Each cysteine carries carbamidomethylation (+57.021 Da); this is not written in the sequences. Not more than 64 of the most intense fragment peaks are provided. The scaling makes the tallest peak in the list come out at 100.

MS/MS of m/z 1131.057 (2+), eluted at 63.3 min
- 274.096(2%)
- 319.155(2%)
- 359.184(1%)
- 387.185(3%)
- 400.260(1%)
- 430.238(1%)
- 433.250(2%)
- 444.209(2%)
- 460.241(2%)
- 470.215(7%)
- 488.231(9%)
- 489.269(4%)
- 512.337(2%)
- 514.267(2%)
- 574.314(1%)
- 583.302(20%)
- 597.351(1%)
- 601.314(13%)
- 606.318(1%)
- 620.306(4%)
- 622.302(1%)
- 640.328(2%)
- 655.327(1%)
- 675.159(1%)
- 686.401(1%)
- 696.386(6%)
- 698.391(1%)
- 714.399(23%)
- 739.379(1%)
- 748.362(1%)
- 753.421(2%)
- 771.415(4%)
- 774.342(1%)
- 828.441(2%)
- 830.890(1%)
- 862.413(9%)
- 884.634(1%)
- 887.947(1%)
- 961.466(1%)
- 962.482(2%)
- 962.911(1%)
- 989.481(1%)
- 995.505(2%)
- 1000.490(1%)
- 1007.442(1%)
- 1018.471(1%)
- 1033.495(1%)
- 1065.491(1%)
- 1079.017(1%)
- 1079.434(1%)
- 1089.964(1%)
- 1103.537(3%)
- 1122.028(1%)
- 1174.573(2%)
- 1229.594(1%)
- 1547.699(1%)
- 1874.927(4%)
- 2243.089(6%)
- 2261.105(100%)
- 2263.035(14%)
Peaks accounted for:
- y3 +GDK, 319.155
- y5 +GL, 489.269
- y6 +M, 620.306
- y7 +Q, 748.362
- y8 +N, 862.413
- y9 +V, 961.466
- y11 +AA, 1103.537
- y12 +A, 1174.573
- y17, 1547.699
- y17²⁺, 774.342
- y18²⁺ +I, 830.890
- y20 +TI, 1874.927
- b4, 387.185
- b5 +T, 488.231
- b6 +I, 601.314
- b7 +I, 714.399
- b8 +G, 771.415
- b9 +G, 828.441
- b11 +GD, 1000.490
- b14 +SAA, 1229.594
- y13-H2O²⁺, 622.302
- y23-NH3²⁺, 1079.017
- b5-H2O, 470.215
- b6-H2O, 583.302
- b7-H2O, 696.386
- b8-H2O, 753.421
- a7, 686.401
- prec-H2O²⁺, 1122.028
- prec, 2261.105
Potential peptides:
1) SDAITIIGGGDSAAAVNQMGLGDK [99%]
PTMs: none
Formula: C93H157N27O36S
Calculated mass: 2260.1005 Da
Share of listed intensity explained: 79%
Bond coverage: 16 of 23
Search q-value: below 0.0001
Measured neutral mass: 2260.099 Da

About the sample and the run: The protease used was trypsin.